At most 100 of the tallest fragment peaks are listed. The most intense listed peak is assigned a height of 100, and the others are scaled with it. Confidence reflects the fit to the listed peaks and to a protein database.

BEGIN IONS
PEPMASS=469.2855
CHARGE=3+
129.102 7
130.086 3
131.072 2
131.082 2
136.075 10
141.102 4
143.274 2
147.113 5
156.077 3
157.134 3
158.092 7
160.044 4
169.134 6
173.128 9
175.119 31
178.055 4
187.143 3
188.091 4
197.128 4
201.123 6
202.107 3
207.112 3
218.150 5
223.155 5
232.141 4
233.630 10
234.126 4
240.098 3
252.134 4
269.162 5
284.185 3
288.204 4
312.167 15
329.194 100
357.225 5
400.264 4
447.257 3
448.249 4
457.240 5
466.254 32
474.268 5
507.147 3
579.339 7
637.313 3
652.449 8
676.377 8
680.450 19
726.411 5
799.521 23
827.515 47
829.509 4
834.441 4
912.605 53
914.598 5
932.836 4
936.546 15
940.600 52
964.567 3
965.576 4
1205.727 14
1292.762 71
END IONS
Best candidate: LSLRPIFLHPGR
Estimated probability: 0.99
Also possible: none in contention
Modifications: none; Elemental formula: C66H108N20O14; Calculated mass: 1404.8354 Da; Precursor error: -0.5 ppm; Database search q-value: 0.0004; Measured neutral mass: 1404.835 Da
Assigned peaks: {"175.119": "y1", "232.141": "y2", "329.194": "y3", "466.254": "y4", "233.630": "y4++", "579.339": "y5", "726.411": "y6", "936.546": "y8", "1205.727": "y10", "1292.762": "y11", "201.123": "b2", "284.185": "b5++", "680.450": "b6", "827.515": "b7", "940.600": "b8", "158.092": "y1-NH3", "312.167": "y3-NH3", "173.128": "a2", "652.449": "a6", "799.521": "a7", "912.605": "a8", "357.225": "int SLR"}

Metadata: Source species: Mus musculus. Conditions of this sample: strain: EGFP-SSC cell line; material: spermatogonial stem cell lysate; treatment: H3S10ph peptide bait; time: 48 h differentiation co-culture; extract: biotin-streptavidin peptide pull-down, on-bead digest. Enzymatic digestion was performed using trypsin. Spectrometer: Orbitrap Fusion Lumos. Processing: isotope clusters collapsed and converted to charge 1; other peaks left as measured.